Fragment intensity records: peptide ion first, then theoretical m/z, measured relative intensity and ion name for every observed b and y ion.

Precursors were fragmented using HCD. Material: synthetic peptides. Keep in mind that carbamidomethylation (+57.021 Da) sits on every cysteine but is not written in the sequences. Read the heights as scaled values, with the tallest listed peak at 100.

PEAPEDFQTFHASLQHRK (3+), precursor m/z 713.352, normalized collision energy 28
> 147.113 <5> <y1>
> 227.103 <39> <b2>
> 298.140 <34> <b3>
> 303.214 <2> <y2>
> 440.273 <2> <y3>
> 488.775 <5> <y8^2>
> 650.286 <5> <b11^2>
> 676.863 <2> <y11^2>
> 750.397 <17> <y12^2>
> 768.448 <7> <y6>
> 807.910 <7> <y13^2>
> 839.485 <10> <y7>
> 872.432 <10> <y14^2>
> 920.958 <100> <y15^2>
> 956.477 <66> <y16^2>
> 976.544 <7> <y8>
> 1020.998 <22> <y17^2>
> 1224.660 <5> <y10>

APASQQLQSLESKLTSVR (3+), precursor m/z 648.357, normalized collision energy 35
> 169.097 <100> <b2>
> 175.119 <56> <y1>
> 240.134 <28> <b3>
> 274.187 <7> <y2>
> 327.166 <12> <b4>
> 352.227 <6> <y6^2>
> 361.219 <21> <y3>
> 395.743 <19> <y7^2>
> 455.225 <9> <b5>
> 460.264 <8> <y8^2>
> 462.267 <62> <y4>
> 516.806 <7> <y9^2>
> 560.322 <23> <y10^2>
> 575.351 <88> <y5>
> 583.283 <16> <b6>
> 624.351 <17> <y11^2>
> 680.893 <23> <y12^2>
> 696.367 <11> <b7>
> 703.446 <22> <y6>
> 744.923 <18> <y13^2>
> 790.478 <65> <y7>
> 791.925 <6> <b15^2>
> 808.952 <11> <y14^2>
> 824.426 <6> <b8>
> 852.468 <41> <y15^2>
> 887.987 <33> <y16^2>
> 911.458 <5> <b9>
> 919.521 <60> <y8>
> 936.513 <9> <y17^2>
> 1032.605 <24> <y9>
> 1119.637 <54> <y10>
> 1153.585 <2> <b11>
> 1247.695 <32> <y11>
> 1360.779 <16> <y12>
> 1488.838 <5> <y13>

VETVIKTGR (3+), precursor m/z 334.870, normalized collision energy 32
> 175.119 <41> <y1>
> 229.118 <9> <b2>
> 231.145 <4> <y4^2>
> 232.140 <12> <y2>
> 287.687 <7> <y5^2>
> 330.166 <8> <b3>
> 333.188 <53> <y3>
> 337.221 <5> <y6^2>
> 387.745 <4> <y7^2>
> 452.267 <2> <y8^2>
> 461.283 <98> <y4>
> 574.367 <100> <y5>
> 673.436 <26> <y6>
> 774.483 <4> <y7>

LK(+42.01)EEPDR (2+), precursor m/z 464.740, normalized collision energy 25
> 175.119 <7> <y1>
> 284.197 <44> <b2>
> 387.199 <19> <y3>
> 408.198 <33> <y6^2>
> 413.239 <9> <b3>
> 516.241 <18> <y4>
> 542.282 <5> <b4>
> 645.284 <100> <y5>
> 754.362 <1> <b6>
> 815.389 <17> <y6>

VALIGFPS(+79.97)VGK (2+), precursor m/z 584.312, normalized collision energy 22
> 171.113 <22> <b2>
> 204.134 <3> <y2>
> 284.197 <59> <b3>
> 397.281 <25> <b4>
> 442.717 <4> <y8^2>
> 454.302 <7> <b5>
> 499.260 <28> <y9^2>
> 567.254 <18> <y5>
> 601.371 <10> <b6>
> 714.322 <13> <y6>
> 771.344 <100> <y7>
> 884.428 <40> <y8>
> 997.512 <16> <y9>
> 1068.549 <5> <y10>

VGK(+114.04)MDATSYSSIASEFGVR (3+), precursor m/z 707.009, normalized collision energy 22
> 175.119 <9> <y1>
> 274.187 <2> <y2>
> 331.209 <11> <y3>
> 399.235 <5> <b3>
> 439.740 <3> <y8^2>
> 478.277 <19> <y4>
> 526.772 <4> <y10^2>
> 534.245 <6> <b9^2>
> 577.761 <6> <b10^2>
> 607.320 <17> <y5>
> 608.304 <5> <y11^2>
> 621.277 <6> <b11^2>
> 645.302 <6> <b5>
> 677.819 <6> <b12^2>
> 694.352 <72> <y6>
> 702.344 <3> <y13^2>
> 713.338 <10> <b13^2>
> 716.340 <6> <b6>
> 765.389 <100> <y7>
> 817.387 <9> <b7>
> 821.375 <3> <b15^2>
> 878.473 <19> <y8>
> 904.419 <15> <b8>
> 965.505 <21> <y9>
> 1052.537 <19> <y10>
> 1067.483 <8> <b9>
> 1154.515 <7> <b10>
> 1241.547 <10> <b11>

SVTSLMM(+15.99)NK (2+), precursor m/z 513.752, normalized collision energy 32
> 147.113 <6> <y1>
> 187.108 <74> <b2>
> 261.156 <15> <y2>
> 288.155 <12> <b3>
> 326.661 <4> <y5^2>
> 370.177 <2> <y6^2>
> 375.187 <1> <b4>
> 408.191 <22> <y3>
> 420.701 <7> <y7^2>
> 539.232 <50> <y4>
> 652.316 <37> <y5>
> 739.348 <41> <y6>
> 840.395 <100> <y7>

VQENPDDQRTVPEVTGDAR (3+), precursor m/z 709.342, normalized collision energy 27
> 175.119 <1> <y1>
> 228.134 <35> <b2>
> 246.156 <28> <y2>
> 357.177 <8> <b3>
> 418.204 <1> <y4>
> 422.712 <16> <y8^2>
> 471.220 <5> <b4>
> 519.252 <4> <y5>
> 592.271 <5> <b10^2>
> 600.820 <1> <y11^2>
> 618.321 <7> <y6>
> 641.805 <3> <b11^2>
> 664.849 <29> <y12^2>
> 722.363 <7> <y13^2>
> 747.363 <2> <y7>
> 779.876 <4> <y14^2>
> 798.326 <1> <b7>
> 828.403 <67> <y15^2>
> 844.416 <39> <y8>
> 885.424 <40> <y16^2>
> 940.935 <14> <b17^2>
> 943.484 <1> <y9>
> 949.946 <100> <y17^2>
> 1013.975 <5> <y18^2>
> 1183.534 <2> <b10>
> 1282.602 <6> <b11>

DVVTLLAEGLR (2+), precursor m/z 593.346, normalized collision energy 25
> 175.119 <7> <y1>
> 215.103 <78> <b2>
> 288.203 <4> <y2>
> 314.171 <32> <b3>
> 345.224 <23> <y3>
> 386.240 <3> <y7^2>
> 415.219 <24> <b4>
> 436.764 <4> <y8^2>
> 474.267 <30> <y4>
> 486.298 <16> <y9^2>
> 528.303 <16> <b5>
> 545.304 <84> <y5>
> 641.387 <13> <b6>
> 658.388 <98> <y6>
> 712.424 <5> <b7>
> 771.472 <48> <y7>
> 841.467 <2> <b8>
> 872.520 <100> <y8>
> 898.488 <2> <b9>
> 971.588 <41> <y9>